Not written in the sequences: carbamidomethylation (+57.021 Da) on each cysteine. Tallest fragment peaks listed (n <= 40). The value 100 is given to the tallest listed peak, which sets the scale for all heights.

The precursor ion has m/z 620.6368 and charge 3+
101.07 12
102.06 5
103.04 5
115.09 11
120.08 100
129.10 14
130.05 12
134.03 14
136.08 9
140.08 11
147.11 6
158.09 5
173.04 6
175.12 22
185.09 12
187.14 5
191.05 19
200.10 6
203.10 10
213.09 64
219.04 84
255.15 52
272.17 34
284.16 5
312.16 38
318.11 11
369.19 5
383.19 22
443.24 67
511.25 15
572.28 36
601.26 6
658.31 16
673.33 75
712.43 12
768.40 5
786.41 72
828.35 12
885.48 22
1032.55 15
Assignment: CGVPDVAQ[Deamidated]FVLTEGNPR
How sure: 99%
Elemental formula: C80H126N22O27S; Precursor mass error: +0.1 ppm; Explained intensity: 70%; Bonds covered: 8 of 16; Observed mass: 1858.889 Da; Order not shown by the fragments: C1-Q8, G14-N15
Assigned peaks: 102.06 Imm-E, 120.08 Imm-F, 158.09 y1-NH3, 175.12 y1, 185.09 int PD-CO, 213.09 int PD, 255.15 y2-NH3, 272.17 y2, 312.16 int VPD, 369.19 y3-NH3, 383.19 int PDVA, 443.24 y4, 572.28 y5, 673.33 y6, 768.40 y7-H2O, 786.41 y7, 828.35 b8, 885.48 y8, 1032.55 y9

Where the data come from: The biological source of the sample is Homo sapiens. Conditions of this sample: strain: human umbilical vein endothelial cells (HUVEC); material: cell culture supernatant; extract: secreted proteins; treatment: untreated control; method: data-dependent LC-MS/MS, Q Exactive, label-free. Protein cleavage by trypsin. These are HCD spectra.